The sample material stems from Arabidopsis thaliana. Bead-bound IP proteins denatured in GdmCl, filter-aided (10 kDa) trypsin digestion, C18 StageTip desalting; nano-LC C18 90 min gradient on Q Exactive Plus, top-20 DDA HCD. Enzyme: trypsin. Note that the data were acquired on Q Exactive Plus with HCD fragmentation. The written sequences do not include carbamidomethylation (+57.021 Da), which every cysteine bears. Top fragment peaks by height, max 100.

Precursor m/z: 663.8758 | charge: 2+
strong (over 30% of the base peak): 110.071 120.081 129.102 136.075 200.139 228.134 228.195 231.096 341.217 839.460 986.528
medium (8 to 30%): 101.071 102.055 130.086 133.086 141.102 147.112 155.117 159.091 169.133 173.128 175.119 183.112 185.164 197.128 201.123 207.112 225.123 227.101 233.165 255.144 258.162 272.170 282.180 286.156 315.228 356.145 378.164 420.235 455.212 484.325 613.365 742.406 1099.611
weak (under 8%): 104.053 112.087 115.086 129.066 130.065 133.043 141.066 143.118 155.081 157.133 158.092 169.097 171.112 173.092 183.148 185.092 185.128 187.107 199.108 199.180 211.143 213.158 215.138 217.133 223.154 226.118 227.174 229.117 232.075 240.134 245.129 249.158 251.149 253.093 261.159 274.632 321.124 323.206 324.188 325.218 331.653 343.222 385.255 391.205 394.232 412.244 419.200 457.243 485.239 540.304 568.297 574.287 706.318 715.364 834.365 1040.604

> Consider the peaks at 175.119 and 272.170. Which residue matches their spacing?
The distance between the peaks is 97.051, which fits the residue mass of proline (P), 97.053.

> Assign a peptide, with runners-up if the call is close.
NLIFPEEVLPR
Confidence: 0.99
Other candidates: none in contention

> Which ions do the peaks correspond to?
175.119 = y1, 272.170 = y2, 385.255 = y3, 484.325 = y4, 613.365 = y5, 742.406 = y6, 839.460 = y7, 420.235 = y7²⁺, 986.528 = y8, 1099.611 = y9, 228.134 = b2, 341.217 = b3, 158.092 = y1-NH3, 255.144 = y2-NH3, 323.206 = b3-H2O, 324.188 = b3-NH3, 200.139 = a2, 183.148 = internal LP-CO, 185.164 = internal VL-CO, 199.108 = internal PE-CO, 199.180 = internal LI-CO, 201.123 = internal EV-CO, 211.143 = internal LP, 213.158 = internal VL, 217.133 = internal FP-CO, 227.101 = internal PE, 227.174 = internal LI, 229.117 = internal EV, 233.165 = internal IF-CO, 245.129 = internal FP, 261.159 = internal IF, 356.145 = internal PEE, 455.212 = internal PEEV, 568.297 = internal PEEVL, 102.055 = E immonium, 112.087 = R-NH3 immonium, 120.081 = F immonium

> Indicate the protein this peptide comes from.
Photosystem II D2 protein (psbD, P56761), residues 339 to 349.